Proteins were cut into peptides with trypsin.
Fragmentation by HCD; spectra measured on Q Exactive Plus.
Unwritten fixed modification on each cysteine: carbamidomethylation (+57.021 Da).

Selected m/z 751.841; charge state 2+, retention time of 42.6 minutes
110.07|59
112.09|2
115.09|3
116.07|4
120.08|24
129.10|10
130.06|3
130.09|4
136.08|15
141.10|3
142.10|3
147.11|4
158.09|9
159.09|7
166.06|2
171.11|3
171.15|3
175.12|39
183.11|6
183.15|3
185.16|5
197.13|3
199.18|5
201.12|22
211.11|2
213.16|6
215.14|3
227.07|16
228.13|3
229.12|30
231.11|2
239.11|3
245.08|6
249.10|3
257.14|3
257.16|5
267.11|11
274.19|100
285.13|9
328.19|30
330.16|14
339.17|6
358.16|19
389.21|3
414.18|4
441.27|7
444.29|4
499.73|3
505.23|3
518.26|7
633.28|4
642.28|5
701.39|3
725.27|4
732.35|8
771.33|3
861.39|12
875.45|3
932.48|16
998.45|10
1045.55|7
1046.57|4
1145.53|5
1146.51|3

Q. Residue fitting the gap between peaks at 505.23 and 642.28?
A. Gap of 137.05 observed, consistent with residue mass 137.06 for histidine (H).

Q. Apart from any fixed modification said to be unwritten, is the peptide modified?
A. Yes, this peptide carries acetylation on the N-terminus.

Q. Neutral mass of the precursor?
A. Applying (m/z − 1.00728) × 2 yields 1501.667 Da.

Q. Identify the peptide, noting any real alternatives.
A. [Acetyl]-SDIFHEVDEDVR
Confidence: secure

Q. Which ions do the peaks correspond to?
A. 175.12 = y1, 274.19 = y2, 389.21 = y3, 518.26 = y4, 633.28 = y5, 732.35 = y6, 861.39 = y7, 998.45 = y8, 499.73 = y8²⁺, 1145.53 = y9, 245.08 = b2, 358.16 = b3, 505.23 = b4, 642.28 = b5, 771.33 = b6, 158.09 = y1-NH3, 257.16 = y2-NH3, 227.07 = b2-H2O, 330.16 = a3, 201.12 = internal-DI-CO, 229.12 = internal-DI, 239.11 = internal-HE-CO, 249.10 = internal-HE-H2O, 257.14 = internal-FH-CO, 267.11 = internal-HE, 285.13 = internal-FH, 414.18 = internal-FHE, 110.07 = H immonium, 112.09 = R-NH3 immonium, 120.08 = F immonium

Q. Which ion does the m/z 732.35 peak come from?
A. What appears at m/z 732.35 is y6, namely the last 6 residues (VDEDVR), charge 1+.

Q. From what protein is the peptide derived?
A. Ancillary SecYEG translocon subunit/Cell division coordinator CpoB TPR domain-containing protein (LMG27198_17260, A0A9W6GTM8, Methylocystis echinoides), residues 2 to 13; the same sequence is also encoded elsewhere (other genes: 2).